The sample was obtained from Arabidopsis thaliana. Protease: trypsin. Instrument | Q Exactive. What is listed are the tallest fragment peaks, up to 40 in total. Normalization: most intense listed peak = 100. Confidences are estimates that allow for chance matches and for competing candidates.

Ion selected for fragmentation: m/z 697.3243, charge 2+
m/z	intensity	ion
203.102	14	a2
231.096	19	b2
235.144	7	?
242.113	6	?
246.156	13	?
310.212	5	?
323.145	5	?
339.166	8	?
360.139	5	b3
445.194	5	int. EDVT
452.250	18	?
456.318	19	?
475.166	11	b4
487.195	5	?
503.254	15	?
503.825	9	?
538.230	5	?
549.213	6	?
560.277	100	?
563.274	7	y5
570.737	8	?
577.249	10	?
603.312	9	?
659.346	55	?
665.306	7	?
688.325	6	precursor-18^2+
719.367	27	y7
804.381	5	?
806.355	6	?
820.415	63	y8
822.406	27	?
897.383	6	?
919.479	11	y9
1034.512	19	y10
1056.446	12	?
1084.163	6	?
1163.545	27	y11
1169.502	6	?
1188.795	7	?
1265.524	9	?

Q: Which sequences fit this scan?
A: TEEDVTGVSDSVR
Estimated confidence: almost certain

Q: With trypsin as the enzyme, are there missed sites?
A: The peptide contains none.

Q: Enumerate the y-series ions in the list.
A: y5, y7, y8, y9, y10 and y11.